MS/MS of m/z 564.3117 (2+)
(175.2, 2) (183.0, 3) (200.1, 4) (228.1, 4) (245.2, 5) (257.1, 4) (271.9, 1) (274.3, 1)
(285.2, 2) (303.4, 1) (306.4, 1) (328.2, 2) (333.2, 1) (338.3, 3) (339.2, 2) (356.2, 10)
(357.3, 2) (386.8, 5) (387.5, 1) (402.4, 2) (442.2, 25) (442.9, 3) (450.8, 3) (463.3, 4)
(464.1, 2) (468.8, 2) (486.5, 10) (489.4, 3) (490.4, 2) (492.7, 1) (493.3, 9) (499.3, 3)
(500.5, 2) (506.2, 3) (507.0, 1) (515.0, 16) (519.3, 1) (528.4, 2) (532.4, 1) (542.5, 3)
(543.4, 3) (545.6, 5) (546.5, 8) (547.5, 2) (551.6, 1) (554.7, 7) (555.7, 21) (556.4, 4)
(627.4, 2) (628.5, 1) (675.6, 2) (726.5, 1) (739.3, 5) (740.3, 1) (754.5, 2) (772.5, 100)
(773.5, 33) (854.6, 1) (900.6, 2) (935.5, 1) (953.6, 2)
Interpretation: VGAQPDASKVR
Chance of being right: 99%
PTMs: none
Precursor mass error: -0.6 ppm
Matched intensity: 65%
Measured neutral mass: 1126.609 Da
Stretches of unproven order: D6-A7, S8-R11
What each peak is: 200.1 a3, 228.1 b3, 257.1 y2-NH3, 328.2 a4, 356.2 b4, 357.3 b4 13C, 386.8 y7^2+, 442.2 y8-H2O^2+ or y8-NH3^2+, 450.8 y8^2+, 486.5 y9^2+, 489.4 y4, 515.0 y10^2+, 542.5 y5-H2O, 543.4 y5-NH3, 675.6 y6, 772.5 y7, 773.5 y7 13C, 900.6 y8

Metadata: The biological material was derived from Magallana gigas. Experimental condition: material: gill mitochondria. Enzyme: trypsin. Fragmentation by CID. Fragment masses are of low resolution, good to about 0.5 m/z.